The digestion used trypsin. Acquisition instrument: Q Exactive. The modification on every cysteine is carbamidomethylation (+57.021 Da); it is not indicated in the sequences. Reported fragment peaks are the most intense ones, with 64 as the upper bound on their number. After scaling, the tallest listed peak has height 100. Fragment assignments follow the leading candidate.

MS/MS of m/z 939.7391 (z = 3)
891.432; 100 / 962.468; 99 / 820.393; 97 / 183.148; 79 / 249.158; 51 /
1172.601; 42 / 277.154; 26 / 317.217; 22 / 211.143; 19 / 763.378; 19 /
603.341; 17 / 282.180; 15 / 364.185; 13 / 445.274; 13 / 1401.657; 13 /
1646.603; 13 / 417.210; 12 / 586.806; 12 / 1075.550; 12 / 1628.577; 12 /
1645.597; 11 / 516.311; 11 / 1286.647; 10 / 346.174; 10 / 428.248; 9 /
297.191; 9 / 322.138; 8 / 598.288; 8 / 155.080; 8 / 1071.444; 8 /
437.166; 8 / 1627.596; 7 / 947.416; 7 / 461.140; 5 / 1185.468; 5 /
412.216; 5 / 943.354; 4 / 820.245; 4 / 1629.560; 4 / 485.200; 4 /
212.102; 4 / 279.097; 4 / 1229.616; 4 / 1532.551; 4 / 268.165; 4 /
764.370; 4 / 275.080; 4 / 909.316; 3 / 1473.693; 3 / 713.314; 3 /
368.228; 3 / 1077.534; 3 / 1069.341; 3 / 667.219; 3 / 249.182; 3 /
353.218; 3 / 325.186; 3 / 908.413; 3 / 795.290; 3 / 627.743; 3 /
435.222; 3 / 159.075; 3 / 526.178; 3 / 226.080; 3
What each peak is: 155.080: int. GP, 159.075: int. SA, 183.148: int. PI-28, 211.143: int. PI, 212.102: int. GGP, 249.158: a2, 268.165: int. GPI, 275.080: int. NC, 277.154: b2, 279.097: int. YD, 282.180: int. PIA, 317.217: y3, 322.138: int. SAY, 325.186: int. GGPI, 346.174: b3-18, 353.218: int. PIAA, 364.185: b3, 417.210: b4-18, 428.248: y4-17, 435.222: b4, 437.166: int. SAYD, 445.274: y4, 461.140: int. NCAD, 516.311: y5, 586.806: y12^2+, 598.288: b5, 603.341: y6, 713.314: b6, 763.378: y7, 820.393: y8, 891.432: y9, 943.354: b8, 962.468: y10, 1075.550: y11, 1172.601: y12, 1185.468: b10, 1229.616: y13, 1286.647: y14, 1401.657: y15, 1627.596: b15-18, 1628.577: b15-17, 1645.597: b15, 1646.603: b15 13C
Rank 1: YISAYDDDQNCADGGPIAAGCSAQGLK
Probability correct: 0.99
Mass error: -2.2 ppm
Bonds covered: 20 of 26
Order not fixed by the main ion series: Y1-I2, Q9-N10, C11-A12, G25-K27